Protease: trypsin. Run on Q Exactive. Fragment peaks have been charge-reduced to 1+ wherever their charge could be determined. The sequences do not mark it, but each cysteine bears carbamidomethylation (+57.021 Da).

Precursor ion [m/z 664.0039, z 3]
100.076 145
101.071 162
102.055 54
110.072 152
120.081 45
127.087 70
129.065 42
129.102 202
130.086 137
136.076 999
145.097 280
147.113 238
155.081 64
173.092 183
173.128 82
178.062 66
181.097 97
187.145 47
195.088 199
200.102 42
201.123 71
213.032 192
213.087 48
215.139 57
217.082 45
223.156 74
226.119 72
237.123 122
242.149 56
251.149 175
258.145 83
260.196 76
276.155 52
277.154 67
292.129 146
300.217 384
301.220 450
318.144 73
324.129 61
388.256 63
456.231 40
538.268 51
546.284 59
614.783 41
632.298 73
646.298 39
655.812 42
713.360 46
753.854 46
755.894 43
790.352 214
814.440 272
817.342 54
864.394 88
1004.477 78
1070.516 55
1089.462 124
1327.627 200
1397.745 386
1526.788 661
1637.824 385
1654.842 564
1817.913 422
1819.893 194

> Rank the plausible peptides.
ATYQEGLRQEPSNQQLK - 99%

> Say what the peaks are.
101.071 is Q immonium, 102.055 is E immonium, 129.102 is y1-H2O, 130.086 is y1-NH3, 136.076 is Y immonium, 145.097 is a2, 147.113 is y1, 155.081 is b2-H2O, 173.092 is b2, 242.149 is internal-QL, 260.196 is y2, 292.129 is internal-YQ, 318.144 is b3-H2O, 388.256 is y3, 814.440 is y7, 1397.745 is y12, 1526.788 is y13, 1637.824 is y14-NH3, 1654.842 is y14, 1817.913 is y15